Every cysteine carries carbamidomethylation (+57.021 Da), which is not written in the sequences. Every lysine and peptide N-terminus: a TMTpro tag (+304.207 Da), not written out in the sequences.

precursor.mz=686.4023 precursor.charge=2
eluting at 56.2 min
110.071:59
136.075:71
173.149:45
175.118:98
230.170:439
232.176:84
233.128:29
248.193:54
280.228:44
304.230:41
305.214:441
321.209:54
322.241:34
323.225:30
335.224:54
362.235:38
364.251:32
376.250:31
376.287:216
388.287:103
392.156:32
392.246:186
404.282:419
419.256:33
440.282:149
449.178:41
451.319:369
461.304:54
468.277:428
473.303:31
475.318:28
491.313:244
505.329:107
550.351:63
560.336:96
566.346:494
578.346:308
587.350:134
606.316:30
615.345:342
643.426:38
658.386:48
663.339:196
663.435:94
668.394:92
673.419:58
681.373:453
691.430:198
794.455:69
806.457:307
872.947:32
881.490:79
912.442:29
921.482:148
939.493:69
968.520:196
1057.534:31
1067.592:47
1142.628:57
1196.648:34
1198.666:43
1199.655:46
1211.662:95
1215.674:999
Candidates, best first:
#1 VSSIN(deam)DK: very high
Elemental formula: C47[13C]14H104N10[15N]4O20; Calculated mass: 1370.7902 Da; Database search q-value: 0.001; Protein's organism: Mus musculus; Neutral mass: 1370.790 Da; Residues whose order the peaks leave open: none
Peaks accounted for:
mz,ion
451.319,y1+
566.346,y2+
681.373,y3+
794.455,y4+
881.490,y5+
968.520,y6+
404.282,b1+
491.313,b2+
578.346,b3+
691.430,b4+
806.457,b5+
921.482,b6+
473.303,b2-H2O+
560.336,b3-H2O+
673.419,b4-H2O+
376.287,a1+
550.351,a3+
663.435,a4+
305.214,intact tag

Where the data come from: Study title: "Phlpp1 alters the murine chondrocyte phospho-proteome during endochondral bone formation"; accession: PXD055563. Source organism: Mus musculus. Conditions of this sample: material: chondrocytes; extract: total protein (unenriched); fraction: 01. Protein cleavage by trypsin. Instrument = Orbitrap Fusion Lumos.